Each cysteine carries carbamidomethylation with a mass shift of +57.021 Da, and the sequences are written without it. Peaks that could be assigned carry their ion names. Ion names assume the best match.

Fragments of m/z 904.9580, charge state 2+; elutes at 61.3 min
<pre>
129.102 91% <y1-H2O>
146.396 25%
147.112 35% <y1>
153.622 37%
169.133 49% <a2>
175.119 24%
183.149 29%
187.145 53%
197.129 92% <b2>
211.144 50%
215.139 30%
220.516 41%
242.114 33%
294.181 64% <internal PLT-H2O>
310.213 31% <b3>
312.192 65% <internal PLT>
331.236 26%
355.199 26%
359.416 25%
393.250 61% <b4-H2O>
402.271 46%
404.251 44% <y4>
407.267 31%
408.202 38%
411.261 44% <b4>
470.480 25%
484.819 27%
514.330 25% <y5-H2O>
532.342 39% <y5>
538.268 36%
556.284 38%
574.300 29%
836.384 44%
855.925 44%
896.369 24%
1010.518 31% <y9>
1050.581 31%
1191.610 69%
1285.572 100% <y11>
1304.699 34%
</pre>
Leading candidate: VPLTICDYDAEKGTVK
Conf.: firm, 99%
Other possibilities: none close
Mass error: -0.6 ppm; Backbone bonds with an ion: 8 of 15; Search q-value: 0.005; Neutral mass: 1807.901 Da

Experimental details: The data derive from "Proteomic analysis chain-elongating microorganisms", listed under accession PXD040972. The sample: organism: Clostridium kluyveri-dominated enrichment culture; material: cell pellet; medium: mineral medium. The protease here was trypsin. Note that the data were acquired on Q Exactive with HCD fragmentation.